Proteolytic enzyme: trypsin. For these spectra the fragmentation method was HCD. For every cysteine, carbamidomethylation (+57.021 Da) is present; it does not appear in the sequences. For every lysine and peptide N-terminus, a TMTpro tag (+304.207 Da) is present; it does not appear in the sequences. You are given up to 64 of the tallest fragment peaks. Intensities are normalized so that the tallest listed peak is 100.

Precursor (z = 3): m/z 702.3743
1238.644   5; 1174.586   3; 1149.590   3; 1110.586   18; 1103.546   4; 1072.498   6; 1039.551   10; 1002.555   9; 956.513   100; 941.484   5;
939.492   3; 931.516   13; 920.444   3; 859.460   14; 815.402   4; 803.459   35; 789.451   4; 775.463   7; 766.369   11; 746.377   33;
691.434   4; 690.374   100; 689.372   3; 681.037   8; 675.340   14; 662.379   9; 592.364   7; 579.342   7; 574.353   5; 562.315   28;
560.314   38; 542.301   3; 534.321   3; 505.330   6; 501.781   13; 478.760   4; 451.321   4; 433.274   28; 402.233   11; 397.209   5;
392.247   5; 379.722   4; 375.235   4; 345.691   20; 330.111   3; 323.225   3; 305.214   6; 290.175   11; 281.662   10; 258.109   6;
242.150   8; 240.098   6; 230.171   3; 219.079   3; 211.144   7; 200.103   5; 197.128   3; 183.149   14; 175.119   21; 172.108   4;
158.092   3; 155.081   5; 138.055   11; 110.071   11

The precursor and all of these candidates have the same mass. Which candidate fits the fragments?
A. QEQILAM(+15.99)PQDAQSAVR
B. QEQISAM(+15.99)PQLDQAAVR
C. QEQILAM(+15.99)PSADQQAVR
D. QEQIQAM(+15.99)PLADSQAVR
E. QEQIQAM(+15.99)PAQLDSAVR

The answer is D. Matched b and y ion counts: 7 for A, 5 for B, 5 for C, 16 for D and 13 for E.

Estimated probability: 99%
Fragment annotation:
158.092 y(1)-NH3+
172.108 internal QA-CO
175.119 y(1)+
183.149 internal PL-CO
200.103 internal QA
211.144 internal PL
219.079 internal AM(+15.99)
240.098 internal EQ-H2O
242.150 internal QI
258.109 internal EQ
305.214 tag ion
397.209 internal PLAD
433.274 b(1)+
478.760 y(9)++
534.321 a(2)+
542.301 y(5)-H2O+
560.314 y(5)+
562.315 b(2)+
662.379 a(3)+
675.340 y(6)+
681.037 precursor-CH4SO+++
690.374 b(3)+
746.377 y(7)+
775.463 a(4)+
803.459 b(4)+
859.460 y(8)+
931.516 b(5)+
939.492 y(9)-NH3+
956.513 y(9)+
1002.555 b(6)+
1039.551 y(10)-CH4SO+
1103.546 y(10)+
1110.586 y(11)-CH4SO+
1149.590 b(7)+
1174.586 y(11)+
1238.644 y(12)-CH4SO+